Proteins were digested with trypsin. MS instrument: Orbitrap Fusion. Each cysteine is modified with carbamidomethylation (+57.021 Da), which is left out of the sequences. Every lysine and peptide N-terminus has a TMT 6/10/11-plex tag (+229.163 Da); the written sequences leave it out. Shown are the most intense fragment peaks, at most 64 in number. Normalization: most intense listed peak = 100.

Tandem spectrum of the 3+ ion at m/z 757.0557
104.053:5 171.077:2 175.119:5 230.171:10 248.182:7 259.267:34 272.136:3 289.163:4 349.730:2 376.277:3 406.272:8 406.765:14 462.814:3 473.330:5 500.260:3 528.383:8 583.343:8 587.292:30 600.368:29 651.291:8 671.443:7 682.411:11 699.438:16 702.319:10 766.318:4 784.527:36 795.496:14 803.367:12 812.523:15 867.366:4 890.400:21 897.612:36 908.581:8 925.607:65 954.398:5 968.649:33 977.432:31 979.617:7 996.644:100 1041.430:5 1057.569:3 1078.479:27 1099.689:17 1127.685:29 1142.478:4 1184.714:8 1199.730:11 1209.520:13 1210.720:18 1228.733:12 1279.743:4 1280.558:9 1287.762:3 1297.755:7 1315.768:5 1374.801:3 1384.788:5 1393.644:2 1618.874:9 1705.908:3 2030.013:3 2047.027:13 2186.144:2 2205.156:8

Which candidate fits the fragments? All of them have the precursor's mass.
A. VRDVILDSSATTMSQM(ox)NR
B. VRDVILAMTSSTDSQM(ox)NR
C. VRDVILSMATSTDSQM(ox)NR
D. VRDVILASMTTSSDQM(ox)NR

Choice B, VRDVILAMTSSTDSQM(ox)NR.

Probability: 0.99
Peak assignments: 996.644 (b7); 925.607 (b6); 897.612 (a6); 784.527 (a5); 968.649 (a7); 977.432 (y9-CH4SO); 587.292 (y5-CH4SO); 1127.685 (b8); 600.368 (b3); 1078.479 (y10-CH4SO); 890.400 (y8-CH4SO); 1210.720 (b9-H2O); 1099.689 (a8); 699.438 (b4); 812.523 (b5); 795.496 (b5-NH3); 406.765 (b5^2); 1209.520 (y11-CH4SO); 803.367 (y7-CH4SO); 1228.733 (b9); 682.411 (b4-NH3); 702.319 (y6-CH4SO); 230.171 (tag ion); 1280.558 (y12-CH4SO); 1618.874 (b13); 908.581 (b6-NH3); 651.291 (y5); 583.343 (b3-NH3); 671.443 (a4); 1297.755 (b10-H2O); 979.617 (b7-NH3); 175.119 (y1); 954.398 (y8); 1315.768 (b10); 104.053 (imm M); 1041.430 (y9); 1384.788 (b11-H2O); 1142.478 (y10); 766.318 (y6); 289.163 (y2); 867.366 (y7); 1705.908 (b14); 500.260 (y4-CH4SO); 272.136 (y2-NH3); 1393.644 (y13-CH4SO)